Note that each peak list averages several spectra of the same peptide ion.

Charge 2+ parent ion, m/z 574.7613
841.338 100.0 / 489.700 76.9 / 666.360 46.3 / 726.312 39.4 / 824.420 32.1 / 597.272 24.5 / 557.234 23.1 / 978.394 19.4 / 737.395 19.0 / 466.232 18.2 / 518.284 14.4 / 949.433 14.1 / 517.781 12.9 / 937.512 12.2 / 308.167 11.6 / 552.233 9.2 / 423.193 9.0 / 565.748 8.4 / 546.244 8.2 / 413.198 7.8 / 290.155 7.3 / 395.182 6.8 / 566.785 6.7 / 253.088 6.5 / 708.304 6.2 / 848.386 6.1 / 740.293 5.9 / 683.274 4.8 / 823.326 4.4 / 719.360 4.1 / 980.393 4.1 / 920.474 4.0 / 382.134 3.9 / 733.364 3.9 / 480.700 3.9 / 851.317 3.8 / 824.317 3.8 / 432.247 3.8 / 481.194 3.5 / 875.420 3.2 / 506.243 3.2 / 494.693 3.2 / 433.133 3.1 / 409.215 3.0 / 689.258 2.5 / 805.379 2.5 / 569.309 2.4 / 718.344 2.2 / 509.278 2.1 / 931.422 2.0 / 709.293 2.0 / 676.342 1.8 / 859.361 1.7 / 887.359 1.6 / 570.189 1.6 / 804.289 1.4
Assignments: [(841.338, "y(7)"), (489.700, "y(8)^2"), (726.312, "y(6)"), (597.272, "y(5)"), (978.394, "y(8)"), (466.232, "y(4)"), (308.167, "b(3)"), (552.233, "b(5)"), (423.193, "b(4)"), (565.748, "precursor-H2O^2"), (546.244, "y(9)^2"), (290.155, "b(3)-H2O"), (253.088, "int. HD"), (708.304, "y(6)-H2O"), (740.293, "b(7)"), (683.274, "b(6)"), (823.326, "y(7)-H2O"), (382.134, "int. HDE"), (480.700, "y(8)-H2O^2"), (824.317, "y(7)-NH3"), (481.194, "y(8)-H2O^2 iso1"), (433.133, "int. DEMG"), (409.215, "y(3)"), (709.293, "y(6)-NH3"), (859.361, "a(8)"), (887.359, "b(8)")]
Peptide: GLHDEMGFSR
P(correct): 99%
Modified residues: none | Formula: C48H73N15O16S | Calculated monoisotopic mass: 1147.5080 Da | Bond coverage: 8 of 9

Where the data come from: In terms of species, the sample is from Zea mays. Fragmentation used: CID.